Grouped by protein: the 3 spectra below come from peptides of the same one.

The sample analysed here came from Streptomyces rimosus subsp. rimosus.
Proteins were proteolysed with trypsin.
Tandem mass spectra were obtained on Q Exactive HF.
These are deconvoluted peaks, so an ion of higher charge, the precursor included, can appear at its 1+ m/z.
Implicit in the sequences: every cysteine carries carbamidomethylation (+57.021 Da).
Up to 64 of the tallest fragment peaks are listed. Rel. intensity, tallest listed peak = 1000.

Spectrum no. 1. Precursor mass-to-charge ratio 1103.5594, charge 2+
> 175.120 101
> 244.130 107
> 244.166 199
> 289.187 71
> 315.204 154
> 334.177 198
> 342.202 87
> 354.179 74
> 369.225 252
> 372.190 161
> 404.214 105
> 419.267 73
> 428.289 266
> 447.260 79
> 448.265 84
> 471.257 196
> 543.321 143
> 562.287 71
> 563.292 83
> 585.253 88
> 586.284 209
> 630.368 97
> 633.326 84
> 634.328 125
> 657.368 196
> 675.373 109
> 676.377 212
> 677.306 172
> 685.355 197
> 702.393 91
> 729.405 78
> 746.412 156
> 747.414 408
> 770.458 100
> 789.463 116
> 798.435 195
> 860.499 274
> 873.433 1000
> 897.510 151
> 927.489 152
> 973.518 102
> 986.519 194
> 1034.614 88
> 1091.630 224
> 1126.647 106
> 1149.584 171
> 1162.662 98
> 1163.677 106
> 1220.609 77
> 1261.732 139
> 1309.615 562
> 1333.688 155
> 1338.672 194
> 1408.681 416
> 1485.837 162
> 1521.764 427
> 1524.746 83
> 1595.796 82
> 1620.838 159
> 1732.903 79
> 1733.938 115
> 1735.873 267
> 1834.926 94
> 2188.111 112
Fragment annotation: 244.130 b2+, 289.187 y3+, 354.179 b3-H2O+, 372.190 b3+, 404.214 y4+, 471.257 b4+, 585.253 PVGSED internal, 586.284 b5+, 677.306 y7+, 685.355 b6+, 798.435 b7+, 873.433 y9+, 897.510 b8+, 986.519 y10+, 1149.584 y11+, 1220.609 b10+, 1309.615 y12+, 1333.688 b11+, 1408.681 y13+, 1521.764 y14+, 1620.838 y15+, 1735.873 y16+, 1834.926 y17+
Best hit: DKQVDVLVCYLPVGSEDAAK [very high, 99%]

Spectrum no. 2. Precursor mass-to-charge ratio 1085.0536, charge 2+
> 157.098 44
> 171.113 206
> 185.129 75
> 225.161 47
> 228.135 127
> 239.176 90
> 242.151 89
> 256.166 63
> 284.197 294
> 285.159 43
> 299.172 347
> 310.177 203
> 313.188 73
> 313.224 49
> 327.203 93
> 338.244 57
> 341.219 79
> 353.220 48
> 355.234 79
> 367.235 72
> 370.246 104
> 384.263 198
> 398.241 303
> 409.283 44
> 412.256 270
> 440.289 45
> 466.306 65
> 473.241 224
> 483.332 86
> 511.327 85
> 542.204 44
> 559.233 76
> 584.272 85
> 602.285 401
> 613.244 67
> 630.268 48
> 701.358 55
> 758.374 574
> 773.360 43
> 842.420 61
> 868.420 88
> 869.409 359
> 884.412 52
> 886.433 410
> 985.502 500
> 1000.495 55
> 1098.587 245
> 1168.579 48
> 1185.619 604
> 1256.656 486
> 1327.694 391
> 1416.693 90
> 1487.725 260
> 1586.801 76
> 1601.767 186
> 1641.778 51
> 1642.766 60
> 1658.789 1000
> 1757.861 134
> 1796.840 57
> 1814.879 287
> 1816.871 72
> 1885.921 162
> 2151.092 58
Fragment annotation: 157.098 GV internal, 171.113 b2+, 185.129 AI internal, 228.135 VQ internal, 242.151 IAG internal, 256.166 AIA internal, 284.197 b3+, 285.159 VQG internal, 310.177 y2+, 313.188 AIAG internal, 341.219 LVQ internal, 355.234 b4+, 384.263 a5+, 398.241 LVQG internal, 412.256 b5+, 473.241 y3+, 483.332 a6+, 511.327 b6+, 584.272 y4-H2O+, 602.285 y4+, 701.358 y5+, 758.374 y6+, 842.420 b9+, 868.420 y7-H2O+, 869.409 y7-NH3+, 886.433 y7+, 985.502 y8+, 1098.587 y9+, 1185.619 y10+, 1256.656 y11+, 1327.694 y12+, 1487.725 y13+, 1601.767 y14+, 1658.789 y15+, 1757.861 y16+, 1814.879 y17+, 1885.921 y18+
Best hit: VAIAGVGNCAASLVQGVEYYK [very high, 99%]

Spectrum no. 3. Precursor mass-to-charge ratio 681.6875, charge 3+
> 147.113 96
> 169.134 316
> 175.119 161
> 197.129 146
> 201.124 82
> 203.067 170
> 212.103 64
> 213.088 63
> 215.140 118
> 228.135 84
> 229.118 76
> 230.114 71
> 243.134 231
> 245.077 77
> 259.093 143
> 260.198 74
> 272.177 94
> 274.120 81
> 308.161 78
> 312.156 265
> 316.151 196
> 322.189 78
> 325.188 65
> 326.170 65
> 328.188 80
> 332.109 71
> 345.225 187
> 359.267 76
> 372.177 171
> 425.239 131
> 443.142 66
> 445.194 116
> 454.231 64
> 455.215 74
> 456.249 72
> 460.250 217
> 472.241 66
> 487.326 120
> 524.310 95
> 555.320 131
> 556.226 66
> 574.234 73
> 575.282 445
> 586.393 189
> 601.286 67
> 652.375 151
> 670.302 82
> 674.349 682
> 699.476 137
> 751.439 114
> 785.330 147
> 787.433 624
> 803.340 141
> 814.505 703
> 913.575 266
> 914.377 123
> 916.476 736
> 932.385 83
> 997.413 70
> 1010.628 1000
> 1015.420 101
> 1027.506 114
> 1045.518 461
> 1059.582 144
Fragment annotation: 147.113 y1+, 212.103 b2-H2O+, 213.088 b2-NH3+, 230.114 b2+, 260.198 y2+, 312.156 PVD internal, 325.188 b3-H2O+, 326.170 b3-NH3+, 328.188 VDI internal, 332.109 ESD internal, 359.267 y3+, 372.177 IEE internal, 425.239 PVDI internal, 454.231 b4-H2O+, 455.215 b4-NH3+, 456.249 DIVQ internal, 472.241 b4+, 487.326 y4+, 524.310 PVDIV internal, 586.393 y5+, 601.286 b5+, 670.302 b6-H2O+, 699.476 y6+, 785.330 b7-H2O+, 803.340 b7+, 814.505 y7+, 913.575 y8+, 914.377 b8-H2O+, 932.385 b8+, 1010.628 y9+, 1015.420 b9-H2O+
Best hit: QTIEESDETPVDIVQVLK [very high, 99%]

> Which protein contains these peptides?
Inositol-3-phosphate synthase (ino1, A0ABY3Z214).

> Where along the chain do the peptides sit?
VAIAGVGNCAASLVQGVEYYK (6-26), QTIEESDETPVDIVQVLK (106-123), DKQVDVLVCYLPVGSEDAAK (124-143).

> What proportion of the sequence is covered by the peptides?
The covered part amounts to 59 of 360 residues (16%).